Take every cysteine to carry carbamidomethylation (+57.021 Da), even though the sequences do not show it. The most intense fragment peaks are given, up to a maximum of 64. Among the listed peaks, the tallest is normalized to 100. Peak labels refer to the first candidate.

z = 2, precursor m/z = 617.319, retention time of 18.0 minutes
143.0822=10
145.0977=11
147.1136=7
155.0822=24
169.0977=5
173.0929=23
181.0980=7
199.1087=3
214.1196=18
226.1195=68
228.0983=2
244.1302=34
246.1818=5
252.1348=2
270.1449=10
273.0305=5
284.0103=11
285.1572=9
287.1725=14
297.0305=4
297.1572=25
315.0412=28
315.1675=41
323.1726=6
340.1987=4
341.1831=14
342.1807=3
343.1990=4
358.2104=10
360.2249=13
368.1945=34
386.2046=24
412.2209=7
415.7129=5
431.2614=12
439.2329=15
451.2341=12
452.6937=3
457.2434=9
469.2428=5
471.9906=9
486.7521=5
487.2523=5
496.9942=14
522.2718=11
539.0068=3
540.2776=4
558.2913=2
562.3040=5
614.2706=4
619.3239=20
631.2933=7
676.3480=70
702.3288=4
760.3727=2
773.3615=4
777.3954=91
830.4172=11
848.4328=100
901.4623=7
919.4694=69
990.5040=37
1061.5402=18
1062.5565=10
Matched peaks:
- y1, 147.1136
- y2, 246.1818
- y3, 360.2249
- y4, 431.2614
- y5, 562.3040
- y6, 619.3239
- y7, 676.3480
- y8, 777.3954
- y9, 848.4328
- y10, 919.4694
- y11, 990.5040
- y12, 1061.5402
- b2, 173.0929
- b3, 244.1302
- b4, 315.1675
- b5, 386.2046
- b6, 457.2434
- b7, 558.2913
- y3-NH3, 343.1990
- y8-NH3, 760.3727
- y9-H2O, 830.4172
- y9-H2O^2+, 415.7129
- y10-H2O, 901.4623
- y10-H2O^2+, 451.2341
- y11-H2O^2+, 486.7521
- y12-H2O^2+, 522.2718
- b2-H2O, 155.0822
- b3-H2O, 226.1195
- b4-H2O, 297.1572
- b5-H2O, 368.1945
- b6-H2O, 439.2329
- b7-H2O, 540.2776
- a2, 145.0977
- a4, 287.1725
- a5, 358.2104
- int AA, 143.0822
- int NV, 214.1196
- int ANV, 285.1572
- y11-H2O^2+ isotope, 487.2523
Assignment: ATAAAATGGMANVK
Posterior probability: 99%
Other contenders: -
PTMs: none; Calculated monoisotopic mass: 1232.6183 Da; Explained intensity: 83%; From protein: DNA repair protein complementing XP-A cells (XPA, P23025); Measured neutral mass: 1232.623 Da; Residues the ladder does not order: A1-T2

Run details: Origin (species): Homo sapiens. The data were collected using HCD fragmentation.